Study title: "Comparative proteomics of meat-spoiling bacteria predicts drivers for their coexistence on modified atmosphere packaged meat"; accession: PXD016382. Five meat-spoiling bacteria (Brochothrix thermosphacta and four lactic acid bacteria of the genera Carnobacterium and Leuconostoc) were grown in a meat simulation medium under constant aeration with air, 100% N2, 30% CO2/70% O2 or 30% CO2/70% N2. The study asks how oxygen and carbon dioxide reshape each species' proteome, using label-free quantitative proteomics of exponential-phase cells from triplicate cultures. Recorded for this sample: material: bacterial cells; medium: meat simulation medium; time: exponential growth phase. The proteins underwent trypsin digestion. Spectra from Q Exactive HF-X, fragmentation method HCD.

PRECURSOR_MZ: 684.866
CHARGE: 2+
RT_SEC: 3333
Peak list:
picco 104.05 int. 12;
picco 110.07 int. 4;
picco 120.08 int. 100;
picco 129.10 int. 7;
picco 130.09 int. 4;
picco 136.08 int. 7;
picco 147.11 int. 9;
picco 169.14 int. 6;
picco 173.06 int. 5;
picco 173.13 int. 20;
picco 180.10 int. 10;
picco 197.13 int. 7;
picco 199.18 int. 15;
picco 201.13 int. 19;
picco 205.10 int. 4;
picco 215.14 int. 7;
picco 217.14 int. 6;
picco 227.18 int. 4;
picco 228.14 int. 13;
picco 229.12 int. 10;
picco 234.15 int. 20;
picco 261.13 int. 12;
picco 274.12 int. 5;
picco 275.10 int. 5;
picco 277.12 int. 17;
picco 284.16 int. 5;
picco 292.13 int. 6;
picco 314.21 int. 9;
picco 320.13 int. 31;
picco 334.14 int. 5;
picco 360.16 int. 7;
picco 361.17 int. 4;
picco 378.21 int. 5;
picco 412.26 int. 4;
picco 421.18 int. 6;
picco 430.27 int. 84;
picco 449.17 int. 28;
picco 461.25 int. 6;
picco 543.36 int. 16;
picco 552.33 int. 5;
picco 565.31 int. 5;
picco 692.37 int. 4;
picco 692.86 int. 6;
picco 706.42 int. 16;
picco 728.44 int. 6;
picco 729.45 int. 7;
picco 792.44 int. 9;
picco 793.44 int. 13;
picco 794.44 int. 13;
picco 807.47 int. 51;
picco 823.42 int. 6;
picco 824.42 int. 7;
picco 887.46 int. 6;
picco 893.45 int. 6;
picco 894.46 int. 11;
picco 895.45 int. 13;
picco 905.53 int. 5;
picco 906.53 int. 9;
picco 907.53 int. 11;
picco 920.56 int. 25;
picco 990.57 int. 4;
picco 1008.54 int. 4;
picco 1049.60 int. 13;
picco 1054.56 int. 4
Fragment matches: 147.11 y1+ +K | 234.15 y2+ +S | 430.27 y4+ +PV | 543.36 y5+ +L | 706.42 y6+ +Y | 807.47 y7+ +T | 920.56 y8+ +I | 1049.60 y9+ +E | 173.06 b2+ +DG | 320.13 b3+ +F | 449.17 b4+ +E | 129.10 y1-H2O+ | 130.09 y1-NH3+ | 412.26 y4-H2O+ | 292.13 a3+ | 421.18 a4+ | 169.14 int. PV-CO | 197.13 int. PV | 205.10 int. GF | 215.14 int. IT | 277.12 int. FE | 284.16 int. PVS | 334.14 int. GFE | 378.21 int. ITY | 120.08 imm F | 136.08 imm Y
Proposed peptide: DGFEITYLPVSK, probability 0.99
Modified residues: none
Monoisotopic mass: 1367.6973 Da
Matched intensity: 61%
Neutral mass: 1367.717 Da
Stretches of unproven order: D1-G2, P9-V10
Likely interfering peptide: SILM[Oxidation]LGGIGTM[Oxidation]LK/2 at m/z 683.39, with 201.13 b2+ | 314.21 b3+ | 461.25 b4+ | 565.31 y5+ | 792.44 y8+ | 905.53 y9+